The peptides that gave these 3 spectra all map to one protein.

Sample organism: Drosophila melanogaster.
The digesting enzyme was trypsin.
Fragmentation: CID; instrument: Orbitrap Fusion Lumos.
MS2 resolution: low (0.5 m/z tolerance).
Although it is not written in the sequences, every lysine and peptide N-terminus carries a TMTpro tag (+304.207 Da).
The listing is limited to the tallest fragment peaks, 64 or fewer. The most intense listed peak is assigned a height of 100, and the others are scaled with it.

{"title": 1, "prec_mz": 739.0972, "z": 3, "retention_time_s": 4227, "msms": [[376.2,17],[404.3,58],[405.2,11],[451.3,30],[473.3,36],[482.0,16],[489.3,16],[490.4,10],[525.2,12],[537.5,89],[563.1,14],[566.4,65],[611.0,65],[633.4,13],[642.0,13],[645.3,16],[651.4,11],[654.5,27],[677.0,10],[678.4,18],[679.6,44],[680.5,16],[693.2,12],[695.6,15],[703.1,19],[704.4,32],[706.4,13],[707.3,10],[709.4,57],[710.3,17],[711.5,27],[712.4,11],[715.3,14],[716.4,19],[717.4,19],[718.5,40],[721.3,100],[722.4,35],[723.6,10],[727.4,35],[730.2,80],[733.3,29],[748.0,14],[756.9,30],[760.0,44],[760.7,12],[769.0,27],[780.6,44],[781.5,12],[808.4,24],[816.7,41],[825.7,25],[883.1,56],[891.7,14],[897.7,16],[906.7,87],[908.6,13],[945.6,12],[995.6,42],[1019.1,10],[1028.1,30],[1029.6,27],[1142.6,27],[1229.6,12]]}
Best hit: VPPPIHQFSQTLDK
Estimated probability: 0.99
Ions assigned: 404.3 b(1), 405.2 b(1) 13C, 451.3 y(1), 473.3 a(2) or b(6)++, 537.5 b(7)++, 566.4 y(2), 611.0 b(8)++, 654.5 b(9)++, 679.6 y(3), 680.5 y(3) 13C, 695.6 b(4) or y(9)-H2O++, 704.4 y(9)++, 709.4 b(10)-H2O++, 718.5 b(10)++, 733.3 p-H2O+++, 760.0 b(11)-H2O++, 769.0 b(11)++, 780.6 y(4), 781.5 y(4) 13C, 808.4 b(5), 816.7 b(12)-H2O++, 825.7 b(12)++, 883.1 b(13)++, 906.7 y(13)++, 908.6 y(5), 945.6 b(6), 995.6 y(6), 1142.6 y(7)

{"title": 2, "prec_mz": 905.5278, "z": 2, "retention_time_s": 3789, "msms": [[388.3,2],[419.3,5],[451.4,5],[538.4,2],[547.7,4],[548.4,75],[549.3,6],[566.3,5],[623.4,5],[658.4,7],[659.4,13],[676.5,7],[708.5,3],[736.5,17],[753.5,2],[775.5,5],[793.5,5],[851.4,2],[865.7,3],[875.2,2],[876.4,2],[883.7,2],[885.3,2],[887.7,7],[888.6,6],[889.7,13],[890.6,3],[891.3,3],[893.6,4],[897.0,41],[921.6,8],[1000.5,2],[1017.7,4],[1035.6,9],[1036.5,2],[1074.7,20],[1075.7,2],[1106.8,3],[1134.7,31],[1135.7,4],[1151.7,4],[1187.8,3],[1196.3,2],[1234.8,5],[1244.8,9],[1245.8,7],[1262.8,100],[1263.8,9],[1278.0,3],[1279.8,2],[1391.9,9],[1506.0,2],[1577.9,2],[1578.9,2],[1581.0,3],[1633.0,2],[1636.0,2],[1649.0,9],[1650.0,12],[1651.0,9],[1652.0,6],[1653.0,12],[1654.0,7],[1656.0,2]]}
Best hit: NFGIGQNVQPK
Estimated probability: 0.99
Ions assigned: 419.3 b(1), 451.4 y(1), 538.4 a(2), 548.4 y(2), 566.3 b(2), 623.4 b(3), 658.4 y(3)-H2O, 659.4 y(3)-NH3, 676.5 y(3), 708.5 a(4), 736.5 b(4), 793.5 b(5), 889.7 y(5), 890.6 y(5) 13C, 893.6 a(6), 897.0 p-H2O++, 921.6 b(6), 1035.6 b(7), 1036.5 b(7) 13C, 1074.7 y(7), 1075.7 y(7) 13C, 1106.8 a(8), 1134.7 b(8), 1135.7 b(8) 13C, 1187.8 y(8), 1234.8 a(9), 1244.8 y(9), 1262.8 b(9), 1263.8 b(9) 13C, 1391.9 y(10)

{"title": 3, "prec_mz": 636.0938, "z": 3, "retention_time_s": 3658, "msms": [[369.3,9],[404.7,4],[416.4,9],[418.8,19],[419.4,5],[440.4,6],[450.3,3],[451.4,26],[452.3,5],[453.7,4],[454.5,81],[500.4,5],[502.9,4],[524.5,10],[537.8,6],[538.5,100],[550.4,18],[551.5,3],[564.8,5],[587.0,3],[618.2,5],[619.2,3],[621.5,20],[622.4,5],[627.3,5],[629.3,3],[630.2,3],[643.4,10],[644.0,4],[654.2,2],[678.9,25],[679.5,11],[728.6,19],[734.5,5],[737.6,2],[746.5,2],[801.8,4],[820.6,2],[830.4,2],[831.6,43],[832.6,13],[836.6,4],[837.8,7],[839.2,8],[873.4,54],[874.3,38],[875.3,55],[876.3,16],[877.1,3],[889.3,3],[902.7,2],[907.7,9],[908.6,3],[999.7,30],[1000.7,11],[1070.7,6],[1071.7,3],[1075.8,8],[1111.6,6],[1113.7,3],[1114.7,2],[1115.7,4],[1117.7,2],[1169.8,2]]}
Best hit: KVAPAPLAVK
Estimated probability: 0.99
Ions assigned: 369.3 b(1)++, 416.4 y(5)++, 418.8 b(2)++, 451.4 y(1), 452.3 y(1) 13C, 454.5 b(3)++, 500.4 y(7)++, 502.9 b(4)++, 538.5 b(5)++, 550.4 y(2), 551.5 y(2) 13C, 587.0 b(6)++, 621.5 y(3), 622.4 y(3) 13C, 643.4 b(7)++, 678.9 b(8)++, 728.6 b(9)++, 734.5 y(4), 737.6 b(1), 831.6 y(5), 832.6 y(5) 13C, 836.6 b(2), 902.7 y(6), 907.7 b(3), 908.6 b(3) 13C, 999.7 y(7), 1000.7 y(7) 13C, 1070.7 y(8), 1071.7 y(8) 13C, 1075.8 b(5), 1169.8 y(9)

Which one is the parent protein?
Large ribosomal subunit protein eL8 (RpL7A, P46223).

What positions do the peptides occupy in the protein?
KVAPAPLAVK (16-25), NFGIGQNVQPK (43-53), VPPPIHQFSQTLDK (81-94).

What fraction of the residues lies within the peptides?
The coverage comes to 35 of 271 residues, or 13%.